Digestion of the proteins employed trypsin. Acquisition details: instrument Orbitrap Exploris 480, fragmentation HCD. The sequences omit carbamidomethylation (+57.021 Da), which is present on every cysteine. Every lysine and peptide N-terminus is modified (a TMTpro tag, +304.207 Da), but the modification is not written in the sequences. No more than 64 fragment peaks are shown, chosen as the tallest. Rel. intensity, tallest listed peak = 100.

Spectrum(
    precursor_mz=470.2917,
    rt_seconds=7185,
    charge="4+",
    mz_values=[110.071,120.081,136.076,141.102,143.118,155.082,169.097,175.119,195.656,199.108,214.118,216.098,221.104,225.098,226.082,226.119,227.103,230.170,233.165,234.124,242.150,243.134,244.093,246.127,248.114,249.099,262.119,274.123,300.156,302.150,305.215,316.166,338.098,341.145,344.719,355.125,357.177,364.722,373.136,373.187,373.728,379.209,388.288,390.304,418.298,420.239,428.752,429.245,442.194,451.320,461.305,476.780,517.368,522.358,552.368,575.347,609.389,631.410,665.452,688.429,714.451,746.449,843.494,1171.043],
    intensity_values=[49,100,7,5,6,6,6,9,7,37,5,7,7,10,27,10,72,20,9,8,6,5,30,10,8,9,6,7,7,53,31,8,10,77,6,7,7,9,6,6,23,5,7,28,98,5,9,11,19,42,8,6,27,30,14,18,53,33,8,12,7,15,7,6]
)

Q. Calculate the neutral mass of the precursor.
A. 1877.138 Da, which is the difference m/z − 1.00728 multiplied by 4.

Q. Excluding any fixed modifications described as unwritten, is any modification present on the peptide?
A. No modification to report.

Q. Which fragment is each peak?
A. 451.320 y1 +K, 522.358 y2 +A, 609.389 y3 +S, 746.449 y4 +H, 373.728 y4++, 418.298 b1 +I, 517.368 b2 +V, 631.410 b3 +N, 364.722 y4-H2O++, 428.752 y5-H2O++, 429.245 y5-NH3++, 390.304 a1, 214.118 int VN, 225.098 int HS, 234.124 int NF-CO, 242.150 int LQ, 262.119 int NF, 379.209 int LQH, 110.071 Imm-H, 120.081 Imm-F, 305.215 cleaved tag

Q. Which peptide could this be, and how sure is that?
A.
  IVNFLLQHSAK	high, 99%